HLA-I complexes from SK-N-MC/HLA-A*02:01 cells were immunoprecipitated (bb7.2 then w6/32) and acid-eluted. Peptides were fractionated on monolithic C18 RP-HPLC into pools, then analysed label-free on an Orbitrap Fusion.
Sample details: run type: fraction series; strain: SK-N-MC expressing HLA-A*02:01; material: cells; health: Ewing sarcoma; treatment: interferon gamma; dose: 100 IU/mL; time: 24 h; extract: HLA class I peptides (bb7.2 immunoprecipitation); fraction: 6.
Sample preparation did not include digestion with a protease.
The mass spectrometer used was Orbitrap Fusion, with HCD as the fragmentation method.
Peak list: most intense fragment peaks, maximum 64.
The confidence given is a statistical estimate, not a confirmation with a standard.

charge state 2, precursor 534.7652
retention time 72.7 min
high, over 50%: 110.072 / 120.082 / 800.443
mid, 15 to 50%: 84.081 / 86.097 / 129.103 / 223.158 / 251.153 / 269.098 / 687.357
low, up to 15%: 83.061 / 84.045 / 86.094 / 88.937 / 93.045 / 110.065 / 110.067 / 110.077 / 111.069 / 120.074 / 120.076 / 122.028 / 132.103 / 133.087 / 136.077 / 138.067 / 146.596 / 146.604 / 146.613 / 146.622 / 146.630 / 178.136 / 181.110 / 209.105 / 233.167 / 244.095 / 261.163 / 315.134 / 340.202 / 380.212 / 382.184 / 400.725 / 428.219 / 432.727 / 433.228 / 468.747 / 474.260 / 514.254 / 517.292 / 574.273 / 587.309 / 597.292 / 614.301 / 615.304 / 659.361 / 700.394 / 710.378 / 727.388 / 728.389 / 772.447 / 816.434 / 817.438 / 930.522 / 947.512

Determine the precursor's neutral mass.
Take the m/z, subtract 1.00728, multiply what remains by 2, and you get 1067.516 Da.

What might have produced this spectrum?
1. KMDQAIIFC (confidence 90%)

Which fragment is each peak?
84.045 [immonium Q-NH3]; 84.081 [immonium K-NH3]; 86.097 [immonium L/I]; 120.082 [immonium F]; 122.028 [y1]; 233.167 [int IF-CO]; 244.095 [int DQ]; 261.163 [int IF]; 269.098 [y2]; 315.134 [int DQA]; 382.184 [y3]; 400.725 [b7(2+)]; 428.219 [int DQAI]; 474.260 [b8(2+)]; 574.273 [b5]; 659.361 [a6]; 687.357 [b6]; 772.447 [a7]; 800.443 [b7]; 947.512 [b8]
Likely interfering peptide: HLFDTLHAL, 2+, precursor 533.79. Ions: 132.103 [y1]; 251.153 [b2]; 340.202 [y3]; 614.301 [b5]; 727.388 [b6]; 816.434 [y7]